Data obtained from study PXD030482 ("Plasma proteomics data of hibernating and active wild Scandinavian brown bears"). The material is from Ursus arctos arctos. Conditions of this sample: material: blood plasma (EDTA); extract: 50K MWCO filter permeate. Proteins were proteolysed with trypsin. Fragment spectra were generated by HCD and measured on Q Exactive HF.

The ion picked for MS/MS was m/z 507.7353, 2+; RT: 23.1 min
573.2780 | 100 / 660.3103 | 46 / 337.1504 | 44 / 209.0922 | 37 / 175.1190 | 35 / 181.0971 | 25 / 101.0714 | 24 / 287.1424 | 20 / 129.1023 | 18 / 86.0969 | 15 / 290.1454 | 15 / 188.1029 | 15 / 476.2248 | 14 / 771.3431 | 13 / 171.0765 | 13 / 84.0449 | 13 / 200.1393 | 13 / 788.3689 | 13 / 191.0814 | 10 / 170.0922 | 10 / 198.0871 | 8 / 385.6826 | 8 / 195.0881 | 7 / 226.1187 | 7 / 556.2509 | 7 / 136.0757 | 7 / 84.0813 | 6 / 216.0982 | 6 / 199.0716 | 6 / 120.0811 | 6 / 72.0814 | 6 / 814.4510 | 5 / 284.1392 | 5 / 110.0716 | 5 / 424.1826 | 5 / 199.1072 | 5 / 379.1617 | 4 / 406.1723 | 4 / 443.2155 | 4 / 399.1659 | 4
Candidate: EPQSPWDR, probability 0.99
Elemental formula: C44H63N13O15
Calculated monoisotopic mass: 1013.4567 Da
Precursor error: -0.6 ppm
Matched intensity: 74%
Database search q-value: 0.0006
Fragment assignments: {"84.0449": "imm. E-H2O", "101.0714": "imm. Q", "175.1190": "y1+", "188.1029": "QS-CO internal", "198.0871": "QS-H2O internal", "199.1072": "a2+", "209.0922": "b2-H2O+", "216.0982": "QS internal", "226.1187": "PQ internal", "284.1392": "PW internal", "287.1424": "y4++", "290.1454": "y2+", "337.1504": "b3-H2O+", "385.6826": "y6-H2O++", "399.1659": "PWD internal", "424.1826": "b4-H2O+", "443.2155": "y7++", "476.2248": "y3+", "556.2509": "y4-NH3+", "573.2780": "y4+", "660.3103": "y5+", "771.3431": "y6-NH3+", "788.3689": "y6+"}